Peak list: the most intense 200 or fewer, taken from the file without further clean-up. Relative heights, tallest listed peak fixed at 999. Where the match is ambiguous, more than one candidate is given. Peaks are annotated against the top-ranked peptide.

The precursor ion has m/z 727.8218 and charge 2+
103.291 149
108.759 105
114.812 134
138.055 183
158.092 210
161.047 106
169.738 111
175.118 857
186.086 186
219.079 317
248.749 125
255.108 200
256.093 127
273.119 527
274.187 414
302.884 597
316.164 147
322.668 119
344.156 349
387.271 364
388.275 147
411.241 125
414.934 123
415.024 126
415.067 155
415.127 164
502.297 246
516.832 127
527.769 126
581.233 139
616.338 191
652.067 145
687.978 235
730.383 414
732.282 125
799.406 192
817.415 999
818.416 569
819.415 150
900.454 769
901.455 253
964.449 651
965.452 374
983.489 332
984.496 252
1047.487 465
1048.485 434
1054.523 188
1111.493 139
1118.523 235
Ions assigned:
175.118	y1 +R
274.187	y2 +V
387.271	y3 +L
502.297	y4 +D
616.338	y5 +N
730.383	y6 +N
817.415	y7 +S
964.449	y8 +M(ox)
1111.493	y9 +M(ox)
273.119	b3 +ASN
344.156	b4 +A
158.092	y1-NH3
799.406	y7-H2O
900.454	y8-CH4SO
1047.487	y9-CH4SO
1118.523	y10-CH4SO
255.108	b3-H2O
256.093	b3-NH3
186.086	internal NA
219.079	internal AM(ox)
388.275	y3 iso1
818.416	y7 iso1
819.415	y7 iso2
901.455	y8-CH4SO iso1
965.452	y8 iso1
1048.485	y9-CH4SO iso1
Candidates:
1) ASNAM(ox)M(ox)SNNDLVR (secure)
Modifications: oxidation on M5 and oxidation on M6
Molecular formula: C55H95N19O23S2
Calculated monoisotopic mass: 1453.6290 Da
Precursor mass error: +0.1 ppm
Matched intensity: 70%
Cleavages seen: 10 of 12
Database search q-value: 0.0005
Taxon: Mus musculus
Order not fixed by the main ion series: A1-N3

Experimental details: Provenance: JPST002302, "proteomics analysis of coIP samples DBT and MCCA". Taxon: Mus musculus. Sample conditions: genotype: wild type; treatment: IgG control pull-down. The digesting enzyme was trypsin. The instrument was Q Exactive, and the fragmentation method was HCD.